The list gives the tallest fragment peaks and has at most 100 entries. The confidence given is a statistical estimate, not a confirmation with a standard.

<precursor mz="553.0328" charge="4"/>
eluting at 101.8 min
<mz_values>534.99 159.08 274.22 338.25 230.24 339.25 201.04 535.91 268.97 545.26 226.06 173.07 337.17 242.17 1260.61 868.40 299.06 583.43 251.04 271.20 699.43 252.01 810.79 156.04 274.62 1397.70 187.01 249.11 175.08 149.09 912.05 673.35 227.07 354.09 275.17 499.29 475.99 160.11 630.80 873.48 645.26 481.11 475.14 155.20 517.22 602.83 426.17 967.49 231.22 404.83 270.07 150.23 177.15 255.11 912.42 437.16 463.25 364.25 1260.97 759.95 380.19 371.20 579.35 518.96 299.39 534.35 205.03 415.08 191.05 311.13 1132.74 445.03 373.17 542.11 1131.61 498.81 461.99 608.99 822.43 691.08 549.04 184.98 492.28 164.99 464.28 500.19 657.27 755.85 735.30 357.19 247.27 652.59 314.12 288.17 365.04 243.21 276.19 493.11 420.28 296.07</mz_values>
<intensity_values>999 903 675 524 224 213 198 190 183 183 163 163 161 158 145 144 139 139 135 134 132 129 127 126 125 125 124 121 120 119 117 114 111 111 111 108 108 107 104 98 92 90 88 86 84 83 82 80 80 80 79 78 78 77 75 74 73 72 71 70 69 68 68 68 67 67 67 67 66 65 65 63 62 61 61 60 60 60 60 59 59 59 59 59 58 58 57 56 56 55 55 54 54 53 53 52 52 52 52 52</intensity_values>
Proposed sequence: SVAESPQLHEEESLKEQLR - secure, 99%
Elemental formula: C93H153N27O35 | Theoretical neutral mass: 2208.1022 Da | Intensity explained: 26% | Bond coverage: 12 of 18 | Measured neutral mass: 2208.102 Da | Residues the ladder does not order: S1-V2, A3-E4, P6-Q7, S13-L14, E16-Q17
Assignments: 159.08 a2 | 175.08 y1 | 187.01 b2 | 230.24 a3 | 271.20 y2-17 | 288.17 y2 | 337.17 y5^2 | 475.14 b9^2 | 545.26 y4 | 630.80 y10^2 | 673.35 y5 | 699.43 y11^2 or b7 | 755.85 y12^2 | 868.40 y14^2 | 873.48 y7 | 912.05 y15^2 | 967.49 y16-18^2 | 1131.61 y9 | 1260.61 y10 | 1397.70 y11

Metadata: Digest: trypsin. The peptide ions were fragmented by HCD. Low-resolution MS/MS; allow 0.5 m/z on fragment masses.